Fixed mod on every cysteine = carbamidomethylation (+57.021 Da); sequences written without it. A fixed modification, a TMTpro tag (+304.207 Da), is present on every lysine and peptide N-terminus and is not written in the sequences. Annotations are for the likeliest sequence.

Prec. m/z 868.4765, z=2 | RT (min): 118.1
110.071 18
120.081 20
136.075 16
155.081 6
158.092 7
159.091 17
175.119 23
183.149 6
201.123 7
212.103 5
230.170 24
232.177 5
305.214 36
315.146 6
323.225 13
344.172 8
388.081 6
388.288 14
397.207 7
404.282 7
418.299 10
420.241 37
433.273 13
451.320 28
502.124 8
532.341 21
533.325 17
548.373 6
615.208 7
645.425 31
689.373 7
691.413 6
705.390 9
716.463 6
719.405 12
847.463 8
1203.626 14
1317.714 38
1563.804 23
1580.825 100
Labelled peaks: 175.119 (y1 +R); 689.373 (y6); 1203.626 (y10); 420.241 (b1 +D); 533.325 (b2 +I); 719.405 (b3 +W); 847.463 (b4 +Q); 158.092 (y1-NH3); 344.172 (y2-NH3); 691.413 (a3); 159.091 (immonium W); 305.214 (tag ion)
What it could be:
* DIWQTVGSALWR (prob. 99%)
Molecular formula: C74[13C]7H123N19[15N]2O21
Monoisotopic mass: 1734.9378 Da
Precursor error: +0.4 ppm
Bond coverage: 6 of 11
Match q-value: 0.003
Protein: MKIAA0225 protein (Nup205, Q6ZQG1)
Location: 78-89
Protein's organism: Mus musculus
Measured neutral mass: 1734.938 Da
Residues whose order the peaks leave open: T5-V6, G7-W11

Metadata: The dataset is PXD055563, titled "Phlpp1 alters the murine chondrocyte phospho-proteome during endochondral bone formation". The specimen is from Mus musculus. Sample conditions: material: chondrocytes; extract: total protein (unenriched); fraction: 08. Enzyme: trypsin. Acquisition instrument: Orbitrap Fusion Lumos.